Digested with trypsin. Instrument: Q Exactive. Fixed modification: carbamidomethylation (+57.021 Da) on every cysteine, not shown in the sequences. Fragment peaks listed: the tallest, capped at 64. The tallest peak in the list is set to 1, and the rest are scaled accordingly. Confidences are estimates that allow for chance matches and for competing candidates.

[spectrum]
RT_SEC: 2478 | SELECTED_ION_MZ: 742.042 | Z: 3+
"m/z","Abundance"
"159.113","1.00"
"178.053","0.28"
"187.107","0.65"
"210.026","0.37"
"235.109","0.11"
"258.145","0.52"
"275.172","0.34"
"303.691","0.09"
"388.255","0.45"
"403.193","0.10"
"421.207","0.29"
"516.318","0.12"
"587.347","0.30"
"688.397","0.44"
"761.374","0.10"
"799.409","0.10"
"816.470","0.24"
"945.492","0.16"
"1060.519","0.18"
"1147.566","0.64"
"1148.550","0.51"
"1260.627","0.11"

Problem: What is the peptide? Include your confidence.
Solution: SVAYVTSANALSDEQTAQLGAK (confident, 99%)

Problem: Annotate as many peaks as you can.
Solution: a2 at 159.113 | b2 at 187.107 | AY internal at 235.109 | b3 at 258.145 | y3 at 275.172 | y4 at 388.255 | b4-H2O at 403.193 | b4 at 421.207 | y5 at 516.318 | y6 at 587.347 | y7 at 688.397 | b8-H2O at 761.374 | y8 at 816.470 | y9 at 945.492 | y10 at 1060.519 | y11 at 1147.566 | y12 at 1260.627